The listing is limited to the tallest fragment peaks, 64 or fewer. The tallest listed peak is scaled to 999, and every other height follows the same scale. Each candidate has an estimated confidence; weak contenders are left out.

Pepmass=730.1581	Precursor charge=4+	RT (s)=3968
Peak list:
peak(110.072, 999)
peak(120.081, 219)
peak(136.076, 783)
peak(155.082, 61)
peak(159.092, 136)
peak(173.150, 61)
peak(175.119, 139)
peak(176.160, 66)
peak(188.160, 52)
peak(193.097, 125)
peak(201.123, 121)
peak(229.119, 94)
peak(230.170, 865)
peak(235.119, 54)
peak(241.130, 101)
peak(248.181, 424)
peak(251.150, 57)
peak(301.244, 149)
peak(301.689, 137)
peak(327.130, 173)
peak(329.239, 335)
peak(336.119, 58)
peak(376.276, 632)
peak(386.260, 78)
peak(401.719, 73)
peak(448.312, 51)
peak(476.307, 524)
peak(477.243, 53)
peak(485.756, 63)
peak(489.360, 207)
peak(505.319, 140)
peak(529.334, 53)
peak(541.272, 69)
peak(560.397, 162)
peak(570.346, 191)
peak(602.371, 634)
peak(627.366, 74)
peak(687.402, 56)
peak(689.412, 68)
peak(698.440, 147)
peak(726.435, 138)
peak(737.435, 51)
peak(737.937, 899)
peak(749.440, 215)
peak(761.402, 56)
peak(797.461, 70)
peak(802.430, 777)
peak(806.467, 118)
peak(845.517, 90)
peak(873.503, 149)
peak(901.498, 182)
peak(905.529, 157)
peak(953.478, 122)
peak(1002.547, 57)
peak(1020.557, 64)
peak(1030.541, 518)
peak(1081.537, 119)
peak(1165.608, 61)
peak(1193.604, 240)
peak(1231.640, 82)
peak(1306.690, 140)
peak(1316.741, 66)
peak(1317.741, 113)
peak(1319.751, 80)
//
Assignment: [TMT6plex]-VFPGGDVEYLHPK[TMT6plex]DGVFPEK[TMT6plex] [99%]
Molecular formula: C129[13C]12H212N27[15N]3O36
Theoretical neutral mass: 2916.5994 Da
Intensity explained: 78%
Bonds covered: 16 of 19
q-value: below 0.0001
Protein's organism: Synechococcus elongatus
Marked peaks:
376.276: y1
505.319: y2
602.371: y3
301.689: y3 2+
749.440: y4
905.529: y6
1020.557: y7
689.412: y8 2+
737.937: y9 2+
806.467: y10 2+
329.239: b1
476.307: b2
687.402: b5
802.430: b6
901.498: b7
1030.541: b8
1193.604: b9
1306.690: b10
1002.547: y7-H2O
797.461: y10-H2O 2+
301.244: a1
448.312: a2
873.503: a7
1165.608: a9
155.082: PG internal
201.123: VE-CO internal
229.119: VE internal
235.119: HP internal
251.150: LH internal
327.130: PGGD internal
570.346: PK[TMT6plex]D internal
627.366: PK[TMT6plex]DG internal
726.435: PK[TMT6plex]DGV internal
110.072: Imm-H
120.081: Imm-F
136.076: Imm-Y
230.170: intact tag

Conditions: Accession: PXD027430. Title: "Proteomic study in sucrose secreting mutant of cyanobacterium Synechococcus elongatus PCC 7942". Source organism: Synechococcus elongatus PCC 7942 = FACHB-805. The sample: strain: PCC 7942. The peptides result from digestion with trypsin. Mass spectrometer: Q Exactive HF.